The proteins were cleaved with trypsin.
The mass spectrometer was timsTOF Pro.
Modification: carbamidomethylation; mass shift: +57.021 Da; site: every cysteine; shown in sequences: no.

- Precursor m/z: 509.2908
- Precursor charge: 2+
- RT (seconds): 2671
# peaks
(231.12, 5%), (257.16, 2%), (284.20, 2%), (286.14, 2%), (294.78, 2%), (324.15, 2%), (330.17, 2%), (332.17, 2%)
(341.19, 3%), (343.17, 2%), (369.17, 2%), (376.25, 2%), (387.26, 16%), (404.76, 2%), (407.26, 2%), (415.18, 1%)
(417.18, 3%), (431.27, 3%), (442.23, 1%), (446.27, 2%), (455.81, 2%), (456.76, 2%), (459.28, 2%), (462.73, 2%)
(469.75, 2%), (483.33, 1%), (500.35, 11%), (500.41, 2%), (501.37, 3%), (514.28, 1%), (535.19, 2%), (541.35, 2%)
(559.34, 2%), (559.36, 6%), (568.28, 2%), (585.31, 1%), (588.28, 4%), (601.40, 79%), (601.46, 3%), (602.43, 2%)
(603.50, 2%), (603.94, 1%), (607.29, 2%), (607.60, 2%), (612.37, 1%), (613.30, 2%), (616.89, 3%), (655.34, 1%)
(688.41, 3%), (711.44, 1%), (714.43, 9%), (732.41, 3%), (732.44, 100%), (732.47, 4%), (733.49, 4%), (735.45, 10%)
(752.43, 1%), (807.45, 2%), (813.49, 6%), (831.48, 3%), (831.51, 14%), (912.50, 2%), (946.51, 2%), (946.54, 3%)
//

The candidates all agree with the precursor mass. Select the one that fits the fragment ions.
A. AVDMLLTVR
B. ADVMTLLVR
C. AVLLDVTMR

B. Per candidate, the matched b and y ions number 5 for A, 8 for B and 2 for C.

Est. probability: 99%
Explained peaks: [(231.12, "int. VM"), (257.16, "y2-NH3"), (286.14, "b3"), (387.26, "y3"), (407.26, "y7-H2O(2+)"), (417.18, "b4"), (483.33, "y4-NH3"), (500.35, "y4"), (601.40, "y5"), (613.30, "b6-H2O"), (714.43, "y6-H2O"), (732.44, "y6"), (831.51, "y7"), (946.54, "y8")]